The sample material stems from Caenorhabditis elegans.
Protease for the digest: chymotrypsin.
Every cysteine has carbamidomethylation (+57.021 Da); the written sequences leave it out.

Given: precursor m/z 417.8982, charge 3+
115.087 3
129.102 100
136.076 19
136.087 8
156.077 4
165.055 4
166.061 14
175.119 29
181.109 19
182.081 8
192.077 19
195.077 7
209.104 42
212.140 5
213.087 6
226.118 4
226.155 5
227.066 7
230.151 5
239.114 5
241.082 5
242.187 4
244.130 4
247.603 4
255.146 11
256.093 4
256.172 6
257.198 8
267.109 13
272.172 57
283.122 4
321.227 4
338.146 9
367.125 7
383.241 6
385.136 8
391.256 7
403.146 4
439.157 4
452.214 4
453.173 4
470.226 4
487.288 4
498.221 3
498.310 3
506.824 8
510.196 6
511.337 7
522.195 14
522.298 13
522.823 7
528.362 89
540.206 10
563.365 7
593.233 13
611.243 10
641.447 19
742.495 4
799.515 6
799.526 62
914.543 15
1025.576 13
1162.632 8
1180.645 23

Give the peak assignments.
y1 at 175.119, y2 at 272.172, y4 at 528.362, y5 at 641.447, y5²⁺ at 321.227, y6 at 742.495, y7 at 799.515, y8 at 914.543, y9²⁺ at 522.298, y10 at 1180.645, b2 at 209.104, b3 at 338.146, b4 at 453.173, b5 at 510.196, b6 at 611.243, y2-NH3 at 255.146, y3-NH3 at 383.241, y4-NH3 at 511.337, y4-NH3²⁺ at 256.172, y7-H2O²⁺ at 391.256, y9-H2O at 1025.576, y10-H2O at 1162.632, b6-H2O at 593.233, a2 at 181.109, internal-KP at 226.155, internal-HE-CO at 239.114, internal-IK at 242.187, internal-KK at 257.198, internal-HE at 267.109, internal-EDGT at 403.146, internal-HEDG at 439.157

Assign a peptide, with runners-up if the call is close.
AHEDGTIKKPR
Reliability: confident

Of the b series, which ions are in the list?
b2, b3, b4, b5 and b6.

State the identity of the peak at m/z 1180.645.
That's y10 at m/z 1180.645, in other words the last 10 residues (HEDGTIKKPR), charge 1+.